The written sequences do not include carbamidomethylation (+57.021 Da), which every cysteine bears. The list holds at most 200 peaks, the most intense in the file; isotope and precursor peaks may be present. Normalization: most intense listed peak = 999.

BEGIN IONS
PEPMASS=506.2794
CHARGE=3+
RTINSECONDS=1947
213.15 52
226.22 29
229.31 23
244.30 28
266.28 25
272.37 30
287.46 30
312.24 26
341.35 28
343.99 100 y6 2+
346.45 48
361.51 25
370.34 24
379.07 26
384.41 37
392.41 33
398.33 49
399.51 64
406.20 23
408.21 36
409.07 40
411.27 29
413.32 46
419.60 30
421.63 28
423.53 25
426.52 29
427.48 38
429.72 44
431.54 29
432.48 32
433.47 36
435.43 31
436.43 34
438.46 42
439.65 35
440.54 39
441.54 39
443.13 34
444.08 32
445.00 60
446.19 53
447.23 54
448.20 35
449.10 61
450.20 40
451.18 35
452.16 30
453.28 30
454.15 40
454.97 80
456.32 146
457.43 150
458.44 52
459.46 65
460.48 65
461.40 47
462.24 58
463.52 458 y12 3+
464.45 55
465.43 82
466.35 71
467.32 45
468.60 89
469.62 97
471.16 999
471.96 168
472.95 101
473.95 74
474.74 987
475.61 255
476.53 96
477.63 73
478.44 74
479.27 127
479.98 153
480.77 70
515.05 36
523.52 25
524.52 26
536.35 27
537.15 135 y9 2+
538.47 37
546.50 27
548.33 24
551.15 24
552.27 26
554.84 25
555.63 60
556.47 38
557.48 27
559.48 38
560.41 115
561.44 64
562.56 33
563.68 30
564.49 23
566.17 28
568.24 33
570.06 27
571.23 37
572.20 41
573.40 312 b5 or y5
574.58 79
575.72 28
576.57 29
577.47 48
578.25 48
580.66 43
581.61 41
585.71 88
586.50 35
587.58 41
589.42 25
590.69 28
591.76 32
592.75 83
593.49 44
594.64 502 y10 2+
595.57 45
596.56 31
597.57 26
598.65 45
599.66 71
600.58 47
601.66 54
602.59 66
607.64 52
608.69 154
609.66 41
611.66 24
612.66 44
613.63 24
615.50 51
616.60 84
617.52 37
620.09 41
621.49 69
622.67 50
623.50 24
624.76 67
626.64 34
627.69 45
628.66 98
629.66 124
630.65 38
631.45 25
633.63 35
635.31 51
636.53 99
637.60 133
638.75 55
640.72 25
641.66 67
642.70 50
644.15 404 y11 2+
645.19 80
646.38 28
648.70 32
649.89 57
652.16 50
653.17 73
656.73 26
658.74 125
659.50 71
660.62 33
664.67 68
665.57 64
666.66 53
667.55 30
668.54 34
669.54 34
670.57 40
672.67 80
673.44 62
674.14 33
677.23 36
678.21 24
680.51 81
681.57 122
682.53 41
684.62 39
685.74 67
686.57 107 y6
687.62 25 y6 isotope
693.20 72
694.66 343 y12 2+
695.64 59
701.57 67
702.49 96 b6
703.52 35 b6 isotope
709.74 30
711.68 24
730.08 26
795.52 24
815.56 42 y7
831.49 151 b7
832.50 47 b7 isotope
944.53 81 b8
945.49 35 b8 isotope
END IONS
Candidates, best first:
* (+42.01)-STVDKEELVQKAK (prob. 0.99)
Modifications: acetylation on the N-terminus | Calculated monoisotopic mass: 1515.8144 Da | Error: +1.3 ppm | Bonds covered: 7 of 12 | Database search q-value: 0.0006 | Neutral mass: 1515.816 Da

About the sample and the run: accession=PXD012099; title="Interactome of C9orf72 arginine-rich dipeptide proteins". Biological source: Drosophila melanogaster. Conditions of this sample: material: brain (adult neurons); genotype: elavGS-driven polyPR (90-100 repeats) with GSTAP tag; treatment: bait: polyPR; extract: tandem affinity purification (GSTAP). The protease used was trypsin. Precursors were fragmented using CID; instrument: LTQ Orbitrap Velos. MS2 resolution: low (0.5 m/z tolerance).